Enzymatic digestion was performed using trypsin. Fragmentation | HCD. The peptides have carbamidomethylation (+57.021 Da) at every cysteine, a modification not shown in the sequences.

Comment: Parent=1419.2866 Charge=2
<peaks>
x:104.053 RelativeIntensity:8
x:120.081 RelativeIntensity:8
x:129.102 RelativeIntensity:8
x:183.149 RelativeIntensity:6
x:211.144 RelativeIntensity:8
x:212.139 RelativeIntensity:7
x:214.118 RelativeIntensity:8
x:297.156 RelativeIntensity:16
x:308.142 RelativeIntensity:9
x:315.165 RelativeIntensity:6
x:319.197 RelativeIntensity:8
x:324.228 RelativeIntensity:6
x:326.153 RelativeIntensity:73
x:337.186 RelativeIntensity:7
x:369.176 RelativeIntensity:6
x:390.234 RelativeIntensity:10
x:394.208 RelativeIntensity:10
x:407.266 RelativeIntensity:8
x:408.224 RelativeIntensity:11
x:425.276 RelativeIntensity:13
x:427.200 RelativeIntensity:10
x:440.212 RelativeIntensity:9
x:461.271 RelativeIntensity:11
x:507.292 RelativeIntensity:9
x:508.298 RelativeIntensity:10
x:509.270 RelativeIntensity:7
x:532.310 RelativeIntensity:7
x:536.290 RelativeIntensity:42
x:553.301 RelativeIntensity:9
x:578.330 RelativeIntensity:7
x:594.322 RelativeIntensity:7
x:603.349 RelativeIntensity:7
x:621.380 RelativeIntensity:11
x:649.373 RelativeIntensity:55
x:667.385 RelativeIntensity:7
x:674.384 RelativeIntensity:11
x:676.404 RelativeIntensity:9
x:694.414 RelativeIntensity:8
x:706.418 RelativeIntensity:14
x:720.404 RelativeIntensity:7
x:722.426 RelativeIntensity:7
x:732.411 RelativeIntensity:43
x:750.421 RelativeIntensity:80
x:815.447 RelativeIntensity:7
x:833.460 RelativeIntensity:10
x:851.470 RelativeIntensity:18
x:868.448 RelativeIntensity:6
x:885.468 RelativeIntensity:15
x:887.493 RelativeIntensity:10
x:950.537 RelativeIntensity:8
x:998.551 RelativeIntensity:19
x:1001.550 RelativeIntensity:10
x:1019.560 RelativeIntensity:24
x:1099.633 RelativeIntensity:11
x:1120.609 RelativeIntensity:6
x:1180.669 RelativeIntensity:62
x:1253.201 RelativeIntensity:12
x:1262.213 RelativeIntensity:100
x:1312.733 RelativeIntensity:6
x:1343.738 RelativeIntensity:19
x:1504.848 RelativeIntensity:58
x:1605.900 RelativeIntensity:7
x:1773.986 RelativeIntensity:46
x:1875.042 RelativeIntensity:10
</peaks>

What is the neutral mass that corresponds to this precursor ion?
2836.559 Da, where the mass equals 2 times (m/z − 1.00728).

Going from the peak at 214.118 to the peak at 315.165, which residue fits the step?
Gap 101.047: threonine (T), residue mass 101.048.

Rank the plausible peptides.
(+43.01)-AVTPPMPLLTPATPGGLPPAAAVAAAAATAK
Match probability: 0.99
Close rivals: none found

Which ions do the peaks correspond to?
104.053 immonium M; 129.102 y1-H2O; 183.149 int PL-CO; 211.144 int PL; 214.118 b2; 297.156 b3-H2O; 315.165 b3; 319.197 y3; 324.228 int PLL; 326.153 int PPM; 337.186 int PPAA; 390.234 y4; 394.208 b4-H2O; 408.224 int PPAAA; 425.276 int PLLT; 427.200 int TPPM; 461.271 y5; 507.292 int PPAAAV; 509.270 b5; 532.310 y6; 536.290 int PPMPL; 603.349 y7; 649.373 int PPMPLL; 667.385 y16-NH3 2+; 674.384 y8; 887.493 y21 2+; 1099.633 y25 2+; 1180.669 y14; 1253.201 y28-H2O 2+; 1262.213 y28 2+; 1312.733 y29 2+; 1504.848 y18; 1605.900 y19; 1773.986 y21; 1875.042 y22

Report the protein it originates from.
Poly(U)-binding-splicing factor PUF60 (PUF60, Q9UHX1), residues 302 to 332.

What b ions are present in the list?
b2, b3 and b5.

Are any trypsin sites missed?
None.

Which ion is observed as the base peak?
m/z 1262.213 = y28 2+; the last 28 residues (PPMPLLTPATPGGLPPAAAVAAAAATAK), charge 2+.